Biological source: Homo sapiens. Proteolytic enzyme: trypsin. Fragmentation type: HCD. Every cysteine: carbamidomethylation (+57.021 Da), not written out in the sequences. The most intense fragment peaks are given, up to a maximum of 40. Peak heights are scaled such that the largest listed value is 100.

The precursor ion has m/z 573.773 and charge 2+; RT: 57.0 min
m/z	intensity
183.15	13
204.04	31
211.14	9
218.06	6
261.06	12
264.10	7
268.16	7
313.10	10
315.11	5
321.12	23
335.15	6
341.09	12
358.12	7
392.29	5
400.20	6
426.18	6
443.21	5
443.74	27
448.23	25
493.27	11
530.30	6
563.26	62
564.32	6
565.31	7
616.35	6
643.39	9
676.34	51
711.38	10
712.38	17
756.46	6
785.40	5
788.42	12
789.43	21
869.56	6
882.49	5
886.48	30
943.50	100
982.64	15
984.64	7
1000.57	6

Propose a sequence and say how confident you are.
(carb)-CGPLIDLCR
Confidence: very high
Competing matches: none found

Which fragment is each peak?
ion	m/z
y2	335.15
y3	448.23
y4	563.26
y5	676.34
y6	789.43
y7	886.48
y7²⁺	443.74
y8	943.50
b1	204.04
b2	261.06
b3	358.12
int. PL-CO	183.15
int. PL	211.14
int. GPL	268.16